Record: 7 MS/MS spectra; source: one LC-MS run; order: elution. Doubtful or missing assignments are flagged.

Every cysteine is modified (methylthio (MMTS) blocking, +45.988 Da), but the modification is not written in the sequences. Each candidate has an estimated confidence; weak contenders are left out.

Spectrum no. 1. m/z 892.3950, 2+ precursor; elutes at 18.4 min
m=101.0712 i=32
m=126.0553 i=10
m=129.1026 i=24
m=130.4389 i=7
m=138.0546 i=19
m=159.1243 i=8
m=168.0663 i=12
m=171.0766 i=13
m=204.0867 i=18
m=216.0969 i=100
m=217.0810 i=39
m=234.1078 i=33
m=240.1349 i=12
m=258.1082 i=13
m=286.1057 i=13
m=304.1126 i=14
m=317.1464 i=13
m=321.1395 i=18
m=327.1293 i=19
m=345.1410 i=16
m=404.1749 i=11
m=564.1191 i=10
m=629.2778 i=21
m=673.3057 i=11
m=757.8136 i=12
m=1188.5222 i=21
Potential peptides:
* ESQKPTETEASSSTSQS - very likely, 90%
Precursor mass error: -0.1 ppm | Order taken from the database: E1-S2, K4-T14, Q16-S17
Labelled peaks: 216.0969 -> y2-18; 217.0810 -> b2; 234.1078 -> y2; 101.0712 -> immonium Q; 629.2778 -> b12-18^2; 327.1293 -> b3-18; 321.1395 -> y3; 345.1410 -> b3; 304.1126 -> y3-17; 317.1464 -> a3; 404.1749 -> y4-18

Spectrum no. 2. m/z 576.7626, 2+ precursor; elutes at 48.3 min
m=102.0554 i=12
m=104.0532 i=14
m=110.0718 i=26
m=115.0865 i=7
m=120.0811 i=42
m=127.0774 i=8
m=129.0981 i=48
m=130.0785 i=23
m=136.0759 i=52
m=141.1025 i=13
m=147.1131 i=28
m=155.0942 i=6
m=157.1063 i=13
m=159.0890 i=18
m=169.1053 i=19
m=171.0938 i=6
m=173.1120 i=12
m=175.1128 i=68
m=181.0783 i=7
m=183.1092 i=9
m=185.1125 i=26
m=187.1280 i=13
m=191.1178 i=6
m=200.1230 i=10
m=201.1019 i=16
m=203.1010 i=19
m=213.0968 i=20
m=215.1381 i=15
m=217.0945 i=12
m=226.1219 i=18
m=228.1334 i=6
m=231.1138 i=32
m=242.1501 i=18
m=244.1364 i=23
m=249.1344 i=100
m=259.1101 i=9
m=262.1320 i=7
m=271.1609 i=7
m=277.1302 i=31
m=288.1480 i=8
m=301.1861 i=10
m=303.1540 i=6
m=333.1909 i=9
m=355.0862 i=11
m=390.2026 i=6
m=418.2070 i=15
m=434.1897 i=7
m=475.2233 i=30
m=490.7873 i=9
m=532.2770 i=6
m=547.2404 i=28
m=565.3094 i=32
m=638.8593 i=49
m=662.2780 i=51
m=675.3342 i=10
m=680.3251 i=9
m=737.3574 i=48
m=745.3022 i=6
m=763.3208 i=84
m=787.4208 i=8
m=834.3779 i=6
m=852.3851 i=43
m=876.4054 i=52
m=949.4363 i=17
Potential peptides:
* EFLTDENER - very likely, 90%
Precursor mass error: +1.0 ppm | Order taken from the database: E1-F2, N7-R9
Labelled peaks: 763.3208 -> y6; 876.4054 -> y7; 662.2780 -> y5; 120.0811 -> immonium F; 547.2404 -> y4; 418.2070 -> y3; 102.0554 -> a1; 259.1101 -> b2-18; 745.3022 -> y6-18; 390.2026 -> b3

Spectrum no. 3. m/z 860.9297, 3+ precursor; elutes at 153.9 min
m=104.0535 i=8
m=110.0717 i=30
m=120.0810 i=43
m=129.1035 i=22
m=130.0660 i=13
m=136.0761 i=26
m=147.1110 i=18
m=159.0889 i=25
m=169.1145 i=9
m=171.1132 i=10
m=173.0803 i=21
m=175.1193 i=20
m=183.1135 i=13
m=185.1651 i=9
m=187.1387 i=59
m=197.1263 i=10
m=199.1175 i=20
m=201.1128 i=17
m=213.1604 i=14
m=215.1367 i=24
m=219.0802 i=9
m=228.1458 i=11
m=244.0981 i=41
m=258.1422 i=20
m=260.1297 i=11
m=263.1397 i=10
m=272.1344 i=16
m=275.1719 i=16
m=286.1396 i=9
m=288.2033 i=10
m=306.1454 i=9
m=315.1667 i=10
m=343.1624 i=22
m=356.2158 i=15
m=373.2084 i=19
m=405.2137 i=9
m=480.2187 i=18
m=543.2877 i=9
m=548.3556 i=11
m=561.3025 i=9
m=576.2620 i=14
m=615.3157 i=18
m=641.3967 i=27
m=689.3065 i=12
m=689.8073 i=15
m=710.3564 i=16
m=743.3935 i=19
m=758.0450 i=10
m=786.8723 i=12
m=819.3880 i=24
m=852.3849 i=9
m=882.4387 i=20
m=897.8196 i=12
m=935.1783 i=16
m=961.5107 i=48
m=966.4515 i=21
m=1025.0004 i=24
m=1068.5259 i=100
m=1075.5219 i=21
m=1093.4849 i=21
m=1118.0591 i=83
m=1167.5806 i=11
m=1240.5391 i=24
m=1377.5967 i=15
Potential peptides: unassigned

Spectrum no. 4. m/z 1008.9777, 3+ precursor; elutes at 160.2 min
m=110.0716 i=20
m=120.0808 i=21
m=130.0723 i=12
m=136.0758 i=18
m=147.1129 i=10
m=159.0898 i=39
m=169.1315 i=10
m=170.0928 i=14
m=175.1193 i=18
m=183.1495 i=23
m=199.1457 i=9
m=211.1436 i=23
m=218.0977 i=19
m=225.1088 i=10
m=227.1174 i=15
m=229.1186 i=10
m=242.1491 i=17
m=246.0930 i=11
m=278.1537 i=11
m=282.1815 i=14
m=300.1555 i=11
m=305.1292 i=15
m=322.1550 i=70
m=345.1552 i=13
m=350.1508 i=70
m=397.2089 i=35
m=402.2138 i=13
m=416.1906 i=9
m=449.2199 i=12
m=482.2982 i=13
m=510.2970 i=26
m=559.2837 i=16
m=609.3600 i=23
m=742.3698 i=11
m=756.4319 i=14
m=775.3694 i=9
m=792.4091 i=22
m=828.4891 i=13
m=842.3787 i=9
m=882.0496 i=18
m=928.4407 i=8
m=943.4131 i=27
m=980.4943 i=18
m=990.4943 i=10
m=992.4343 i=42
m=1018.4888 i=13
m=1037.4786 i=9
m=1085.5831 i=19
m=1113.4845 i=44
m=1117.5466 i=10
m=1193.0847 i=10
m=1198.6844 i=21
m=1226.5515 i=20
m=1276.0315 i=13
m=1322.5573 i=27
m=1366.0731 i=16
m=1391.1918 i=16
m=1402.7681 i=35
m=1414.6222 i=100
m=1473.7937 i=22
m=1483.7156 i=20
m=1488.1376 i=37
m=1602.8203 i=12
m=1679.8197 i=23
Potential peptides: no confident match

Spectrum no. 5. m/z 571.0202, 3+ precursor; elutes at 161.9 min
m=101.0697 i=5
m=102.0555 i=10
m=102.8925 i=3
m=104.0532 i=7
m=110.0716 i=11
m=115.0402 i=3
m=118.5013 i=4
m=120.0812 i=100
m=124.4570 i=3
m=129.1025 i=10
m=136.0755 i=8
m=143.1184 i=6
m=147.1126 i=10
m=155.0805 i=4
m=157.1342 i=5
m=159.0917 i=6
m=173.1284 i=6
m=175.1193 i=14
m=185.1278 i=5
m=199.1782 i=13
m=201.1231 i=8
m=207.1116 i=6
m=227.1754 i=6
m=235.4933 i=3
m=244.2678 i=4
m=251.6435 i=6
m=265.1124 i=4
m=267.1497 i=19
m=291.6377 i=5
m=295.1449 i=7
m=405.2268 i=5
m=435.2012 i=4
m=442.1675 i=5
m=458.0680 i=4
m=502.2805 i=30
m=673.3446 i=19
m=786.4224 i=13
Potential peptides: none found

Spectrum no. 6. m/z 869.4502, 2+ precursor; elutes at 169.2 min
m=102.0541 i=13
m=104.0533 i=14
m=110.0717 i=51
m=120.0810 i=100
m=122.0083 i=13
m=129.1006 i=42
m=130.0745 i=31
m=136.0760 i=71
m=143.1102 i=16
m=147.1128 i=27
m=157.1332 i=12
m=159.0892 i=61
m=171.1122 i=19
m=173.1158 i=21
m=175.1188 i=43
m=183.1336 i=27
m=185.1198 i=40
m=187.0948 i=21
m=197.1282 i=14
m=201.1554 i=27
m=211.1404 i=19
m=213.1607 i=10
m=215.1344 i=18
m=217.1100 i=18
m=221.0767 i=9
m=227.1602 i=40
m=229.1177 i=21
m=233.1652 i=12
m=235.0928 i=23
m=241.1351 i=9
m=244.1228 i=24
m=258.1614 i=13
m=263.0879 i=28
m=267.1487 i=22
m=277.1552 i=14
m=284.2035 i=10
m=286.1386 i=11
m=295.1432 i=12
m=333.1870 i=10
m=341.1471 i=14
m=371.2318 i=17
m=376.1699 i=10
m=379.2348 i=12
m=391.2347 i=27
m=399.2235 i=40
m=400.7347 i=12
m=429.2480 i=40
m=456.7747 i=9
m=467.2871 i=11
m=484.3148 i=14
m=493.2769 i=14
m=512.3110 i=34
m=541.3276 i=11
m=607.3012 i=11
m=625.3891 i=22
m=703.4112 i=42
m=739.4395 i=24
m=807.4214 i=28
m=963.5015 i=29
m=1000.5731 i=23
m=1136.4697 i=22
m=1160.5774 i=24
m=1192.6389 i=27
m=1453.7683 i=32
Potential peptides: no confident match

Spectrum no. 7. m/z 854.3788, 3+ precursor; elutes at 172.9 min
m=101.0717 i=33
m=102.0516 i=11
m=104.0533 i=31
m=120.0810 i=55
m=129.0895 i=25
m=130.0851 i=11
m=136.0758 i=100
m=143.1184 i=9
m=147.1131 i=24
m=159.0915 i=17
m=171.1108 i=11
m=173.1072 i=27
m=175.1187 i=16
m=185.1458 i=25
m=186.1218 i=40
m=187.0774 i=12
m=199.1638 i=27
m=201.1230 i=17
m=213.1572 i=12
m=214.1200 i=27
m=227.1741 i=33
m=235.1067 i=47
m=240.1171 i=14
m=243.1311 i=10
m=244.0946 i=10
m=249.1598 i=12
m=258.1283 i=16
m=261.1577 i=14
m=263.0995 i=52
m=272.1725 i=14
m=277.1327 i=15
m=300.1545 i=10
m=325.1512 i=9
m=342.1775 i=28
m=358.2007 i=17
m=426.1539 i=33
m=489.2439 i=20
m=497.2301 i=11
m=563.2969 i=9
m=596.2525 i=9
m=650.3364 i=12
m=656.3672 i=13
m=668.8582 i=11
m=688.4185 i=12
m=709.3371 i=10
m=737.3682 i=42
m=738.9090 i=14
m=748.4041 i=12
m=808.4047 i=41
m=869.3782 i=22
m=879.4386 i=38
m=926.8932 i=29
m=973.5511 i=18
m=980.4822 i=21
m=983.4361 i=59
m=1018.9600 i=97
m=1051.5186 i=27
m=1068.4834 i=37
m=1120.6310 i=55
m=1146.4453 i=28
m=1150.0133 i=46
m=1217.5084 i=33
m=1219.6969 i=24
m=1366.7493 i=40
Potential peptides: none found

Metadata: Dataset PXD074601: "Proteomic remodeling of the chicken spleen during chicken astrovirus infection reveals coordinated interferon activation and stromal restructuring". Species of origin: Gallus gallus. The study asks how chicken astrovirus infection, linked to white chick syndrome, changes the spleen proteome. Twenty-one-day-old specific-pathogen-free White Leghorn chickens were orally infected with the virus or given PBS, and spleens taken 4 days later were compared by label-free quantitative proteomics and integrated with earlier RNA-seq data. Sample conditions: strain: specific-pathogen-free White Leghorn; material: spleen; time: 4 days post-infection. The peptides result from digestion with trypsin. Data acquired on Q Exactive.